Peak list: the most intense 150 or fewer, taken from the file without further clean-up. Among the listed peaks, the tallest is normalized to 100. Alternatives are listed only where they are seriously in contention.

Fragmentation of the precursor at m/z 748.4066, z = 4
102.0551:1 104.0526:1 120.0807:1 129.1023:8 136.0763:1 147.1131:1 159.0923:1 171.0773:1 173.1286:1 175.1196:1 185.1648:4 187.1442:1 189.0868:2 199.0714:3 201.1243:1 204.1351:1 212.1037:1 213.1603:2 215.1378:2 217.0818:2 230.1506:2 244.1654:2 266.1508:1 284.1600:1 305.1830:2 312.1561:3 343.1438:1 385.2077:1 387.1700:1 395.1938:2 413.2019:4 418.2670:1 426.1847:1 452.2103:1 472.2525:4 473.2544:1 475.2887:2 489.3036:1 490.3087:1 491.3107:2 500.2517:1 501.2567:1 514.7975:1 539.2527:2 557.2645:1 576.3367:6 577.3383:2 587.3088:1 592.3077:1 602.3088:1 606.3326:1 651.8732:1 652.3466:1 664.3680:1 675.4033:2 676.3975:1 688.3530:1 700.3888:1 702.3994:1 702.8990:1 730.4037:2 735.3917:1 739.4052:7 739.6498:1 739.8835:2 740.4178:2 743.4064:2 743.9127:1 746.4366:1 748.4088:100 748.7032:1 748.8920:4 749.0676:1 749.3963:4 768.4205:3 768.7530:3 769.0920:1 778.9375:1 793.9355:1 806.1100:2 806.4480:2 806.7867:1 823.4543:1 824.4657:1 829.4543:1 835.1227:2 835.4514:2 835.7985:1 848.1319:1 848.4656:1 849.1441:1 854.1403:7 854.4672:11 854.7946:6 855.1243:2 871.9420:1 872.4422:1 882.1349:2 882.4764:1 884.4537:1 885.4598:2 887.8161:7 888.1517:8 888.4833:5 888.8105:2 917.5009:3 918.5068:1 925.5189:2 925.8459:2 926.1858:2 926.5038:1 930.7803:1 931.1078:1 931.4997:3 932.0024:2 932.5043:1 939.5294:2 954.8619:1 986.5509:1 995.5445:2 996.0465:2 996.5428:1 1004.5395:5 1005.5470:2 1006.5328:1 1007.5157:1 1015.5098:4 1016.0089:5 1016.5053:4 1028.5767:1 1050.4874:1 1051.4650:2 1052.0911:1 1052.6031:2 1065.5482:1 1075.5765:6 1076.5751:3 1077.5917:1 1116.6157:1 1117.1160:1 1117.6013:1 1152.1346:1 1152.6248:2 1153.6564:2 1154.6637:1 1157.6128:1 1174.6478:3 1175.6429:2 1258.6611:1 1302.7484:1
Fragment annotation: 147.1131: y1 +K | 204.1351: y2 +G | 305.1830: y3 +T | 418.2670: y4 +L | 475.2887: y5 +G | 576.3367: y6 +T | 675.4033: y7 +V | 746.4366: y8 +A | 917.5009: y10 +GN | 1004.5395: y11 +S | 1075.5765: y12 +A | 1174.6478: y13 +V | 1302.7484: y14 +K | 651.8732: y14^2 | 702.3994: y15^2 +T | 823.4543: y17^2 +EI | 931.4997: y19^2 +SE | 995.5445: y20^2 +K | 1052.0911: y21^2 +I | 1116.6157: y22^2 +E | 1152.1346: y23^2 +A | 768.4205: y23^3 | 806.1100: y24^3 +I | 835.1227: y25^3 +S | 854.1403: y26^3 +G | 887.8161: y27^3 +T | 925.5189: y28^3 +L | 217.0818: b2 +ES | 688.3530: b7 | 606.3326: b17^3 | 1258.6611: b25^2 | 129.1023: y1-H2O | 201.1243: y4-NH3^2 | 1157.6128: y13-NH3 | 986.5509: y20-H2O^2 | 199.0714: b2-H2O | 312.1561: b3-H2O | 413.2019: b4-H2O | 557.2645: b6-H2O | 102.0551: a1 | 189.0868: a2 | 748.4088: precursor^4 | 187.1442: int LT-CO | 215.1378: int LT | 230.1506: int TK | 577.3383: y6 13C | 702.8990: y15^2 13C | 768.7530: y23^3 13C | 769.0920: y23^3 13C2 | 806.4480: y24^3 13C | 806.7867: y24^3 13C2 | 835.4514: y25^3 13C | 854.4672: y26^3 13C | 854.7946: y26^3 13C2 | 855.1243: y26^3 13C3 | 888.1517: y27^3 13C | 888.4833: y27^3 13C2 | 888.8105: y27^3 13C3 | 918.5068: y10 13C | 925.8459: y28^3 13C | 926.1858: y28^3 13C2 | 932.0024: y19^2 13C | 932.5043: y19^2 13C2 | 996.0465: y20^2 13C | 996.5428: y20^2 13C2 | 1005.5470: y11 13C | 1076.5751: y12 13C | 1117.1160: y22^2 13C | 1175.6429: y13 13C
Suggested sequence: ESLTGSIAEIKSEEITKVASGNAVTGLTGK, secure, 99%
Modifications: none
Calculated monoisotopic mass: 2989.5819 Da
Precursor mass error: +5.1 ppm
Intensity explained: 69%
Cleavages seen: 25 of 29
Source protein: TonB-dependent receptor plug (Celly_0665, F0RB98)
Position in protein: 116-145

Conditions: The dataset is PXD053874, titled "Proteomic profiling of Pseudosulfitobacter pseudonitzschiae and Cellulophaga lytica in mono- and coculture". Species listed for the study: Cellulophaga lytica and Pseudosulfitobacter pseudonitzschiae. Sample conditions: material: cells from agar colonies; medium: RMAR agar (1.2% agar). Digestion was done with trypsin. Fragment spectra were generated by HCD and measured on Orbitrap Exploris 480.